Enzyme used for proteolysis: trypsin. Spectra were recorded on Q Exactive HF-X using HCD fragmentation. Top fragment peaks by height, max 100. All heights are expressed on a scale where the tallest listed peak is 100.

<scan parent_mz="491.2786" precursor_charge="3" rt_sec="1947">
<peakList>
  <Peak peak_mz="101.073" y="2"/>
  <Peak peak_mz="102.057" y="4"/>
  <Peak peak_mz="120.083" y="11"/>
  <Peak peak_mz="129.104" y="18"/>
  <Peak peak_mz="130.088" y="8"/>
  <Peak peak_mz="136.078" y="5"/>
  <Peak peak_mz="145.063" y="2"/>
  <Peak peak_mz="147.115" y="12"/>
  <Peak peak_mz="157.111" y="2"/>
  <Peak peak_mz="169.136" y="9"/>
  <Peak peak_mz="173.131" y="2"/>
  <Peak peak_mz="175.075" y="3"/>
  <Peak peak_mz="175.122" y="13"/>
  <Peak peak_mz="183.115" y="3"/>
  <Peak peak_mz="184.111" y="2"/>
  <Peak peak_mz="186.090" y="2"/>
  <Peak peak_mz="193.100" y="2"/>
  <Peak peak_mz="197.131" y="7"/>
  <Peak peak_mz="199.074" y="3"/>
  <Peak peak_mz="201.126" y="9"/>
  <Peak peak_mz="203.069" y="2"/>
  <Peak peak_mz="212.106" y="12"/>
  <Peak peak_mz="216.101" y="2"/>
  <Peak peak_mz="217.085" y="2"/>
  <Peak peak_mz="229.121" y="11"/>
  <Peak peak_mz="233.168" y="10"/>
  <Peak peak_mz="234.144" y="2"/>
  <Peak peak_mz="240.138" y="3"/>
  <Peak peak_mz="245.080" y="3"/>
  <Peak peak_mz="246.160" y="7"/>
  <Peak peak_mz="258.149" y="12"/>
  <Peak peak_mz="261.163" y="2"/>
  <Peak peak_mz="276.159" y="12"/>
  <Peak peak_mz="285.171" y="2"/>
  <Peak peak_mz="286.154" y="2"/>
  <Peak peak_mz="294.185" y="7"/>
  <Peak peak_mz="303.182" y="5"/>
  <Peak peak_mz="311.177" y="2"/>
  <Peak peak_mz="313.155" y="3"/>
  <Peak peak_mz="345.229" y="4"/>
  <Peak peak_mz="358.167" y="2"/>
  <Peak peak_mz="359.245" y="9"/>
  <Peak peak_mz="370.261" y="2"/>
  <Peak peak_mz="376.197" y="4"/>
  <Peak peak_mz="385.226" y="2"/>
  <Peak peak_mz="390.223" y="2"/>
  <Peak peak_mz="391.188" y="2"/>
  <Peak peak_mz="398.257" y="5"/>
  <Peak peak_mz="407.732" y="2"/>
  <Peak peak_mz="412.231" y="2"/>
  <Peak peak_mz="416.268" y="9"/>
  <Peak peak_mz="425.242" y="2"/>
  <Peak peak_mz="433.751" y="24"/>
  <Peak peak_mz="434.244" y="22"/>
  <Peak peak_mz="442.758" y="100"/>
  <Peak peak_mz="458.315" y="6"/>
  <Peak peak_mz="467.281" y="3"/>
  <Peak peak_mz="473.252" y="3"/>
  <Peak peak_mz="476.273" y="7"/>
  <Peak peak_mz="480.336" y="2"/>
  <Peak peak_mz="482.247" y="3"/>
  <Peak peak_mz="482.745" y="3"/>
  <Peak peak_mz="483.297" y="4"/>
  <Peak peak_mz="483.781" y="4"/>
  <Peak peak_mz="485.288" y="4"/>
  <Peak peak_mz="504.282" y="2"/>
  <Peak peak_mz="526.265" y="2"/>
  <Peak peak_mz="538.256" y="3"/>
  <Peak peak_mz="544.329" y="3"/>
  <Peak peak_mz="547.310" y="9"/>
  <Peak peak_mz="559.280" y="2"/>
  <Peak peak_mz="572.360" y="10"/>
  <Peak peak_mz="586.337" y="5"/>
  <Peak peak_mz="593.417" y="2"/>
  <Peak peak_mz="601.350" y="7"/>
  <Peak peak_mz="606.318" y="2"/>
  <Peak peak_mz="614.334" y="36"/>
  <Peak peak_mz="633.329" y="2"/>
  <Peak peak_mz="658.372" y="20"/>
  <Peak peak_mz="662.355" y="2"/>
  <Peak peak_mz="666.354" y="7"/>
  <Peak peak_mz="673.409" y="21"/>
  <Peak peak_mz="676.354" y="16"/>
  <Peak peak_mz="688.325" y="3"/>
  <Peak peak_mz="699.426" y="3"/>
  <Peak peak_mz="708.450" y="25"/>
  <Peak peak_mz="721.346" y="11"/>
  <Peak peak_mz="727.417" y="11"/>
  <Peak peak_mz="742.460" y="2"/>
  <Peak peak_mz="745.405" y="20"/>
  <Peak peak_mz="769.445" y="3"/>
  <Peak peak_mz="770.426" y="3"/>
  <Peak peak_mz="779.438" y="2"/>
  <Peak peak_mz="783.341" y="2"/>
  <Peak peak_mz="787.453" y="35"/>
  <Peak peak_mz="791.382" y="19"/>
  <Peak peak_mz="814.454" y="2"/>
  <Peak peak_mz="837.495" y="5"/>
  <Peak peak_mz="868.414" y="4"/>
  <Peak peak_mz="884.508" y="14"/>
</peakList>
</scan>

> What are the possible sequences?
{"RQISELSGGQLQR": "near certain"}

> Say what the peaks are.
101.073 Imm-Q | 102.057 Imm-E | 157.111 y_1-18 | 175.122 y_1 | 234.144 b_4-18^2+ | 285.171 b_2 | 286.154 y_2-17 | 303.182 y_2 | 370.261 a_3 | 398.257 b_3 | 407.732 b_7^2+ | 416.268 y_3 | 467.281 b_4-18 | 485.288 b_4 | 544.329 y_4 | 586.337 a_5 | 601.350 y_5 | 614.334 b_5 | 658.372 y_6 | 699.426 a_6 | 727.417 b_6 | 745.405 y_7 | 814.454 b_7

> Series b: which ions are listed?
b2, b3, b4, b5, b6 and b7.

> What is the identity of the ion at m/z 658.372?
The ion at m/z 658.372 is y_6, corresponding to the last 6 residues (GGQLQR), charge 1+.

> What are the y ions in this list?
y1, y2, y3, y4, y5, y6 and y7.

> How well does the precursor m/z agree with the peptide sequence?
The calculated m/z comes out at 491.2707, for an error of +16.1 ppm.